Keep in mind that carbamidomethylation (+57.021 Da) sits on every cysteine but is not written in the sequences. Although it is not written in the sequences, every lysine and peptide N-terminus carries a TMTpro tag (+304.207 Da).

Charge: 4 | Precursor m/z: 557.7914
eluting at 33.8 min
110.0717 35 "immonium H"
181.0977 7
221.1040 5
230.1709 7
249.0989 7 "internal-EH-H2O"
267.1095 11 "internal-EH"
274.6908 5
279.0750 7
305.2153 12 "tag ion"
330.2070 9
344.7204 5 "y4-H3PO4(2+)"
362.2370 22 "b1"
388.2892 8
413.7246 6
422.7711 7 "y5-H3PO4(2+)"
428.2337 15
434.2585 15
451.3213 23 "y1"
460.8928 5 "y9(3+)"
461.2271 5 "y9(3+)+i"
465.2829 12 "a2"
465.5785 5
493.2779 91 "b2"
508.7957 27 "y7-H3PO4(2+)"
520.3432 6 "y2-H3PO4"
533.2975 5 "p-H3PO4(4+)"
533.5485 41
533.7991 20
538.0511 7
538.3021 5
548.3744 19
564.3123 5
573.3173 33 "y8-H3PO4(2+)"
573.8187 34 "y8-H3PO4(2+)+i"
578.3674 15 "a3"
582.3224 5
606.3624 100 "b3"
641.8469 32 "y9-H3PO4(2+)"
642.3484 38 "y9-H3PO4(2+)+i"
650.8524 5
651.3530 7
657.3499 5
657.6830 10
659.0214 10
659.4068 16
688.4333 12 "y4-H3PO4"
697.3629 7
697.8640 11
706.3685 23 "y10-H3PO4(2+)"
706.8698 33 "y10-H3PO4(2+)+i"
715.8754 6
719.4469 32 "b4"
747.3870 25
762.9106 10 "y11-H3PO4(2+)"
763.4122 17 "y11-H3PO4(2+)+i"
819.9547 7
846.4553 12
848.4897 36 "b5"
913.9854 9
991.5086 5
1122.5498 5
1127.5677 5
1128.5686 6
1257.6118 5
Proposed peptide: GMIIEHEGDRPAS(ph)K (99%)
PTMs: phosphorylation on S13 | Explained intensity: 67% | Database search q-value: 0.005 | Stretches of unproven order: H6-S13

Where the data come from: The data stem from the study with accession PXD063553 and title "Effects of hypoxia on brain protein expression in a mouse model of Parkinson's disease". Source species: Mus musculus. Experimental condition: strain: C57BL/6J; material: substantia nigra; extract: phosphopeptide enrichment (Fe-NTA); method: TMTpro multiplex, Orbitrap LC-MS/MS; mixed conditions: alpha-synuclein monomer or preformed fibril injection, normoxia (21% oxygen) or hypoxia (11% oxygen). The protein sample was treated with trypsin for digestion. Method used for fragmentation: HCD.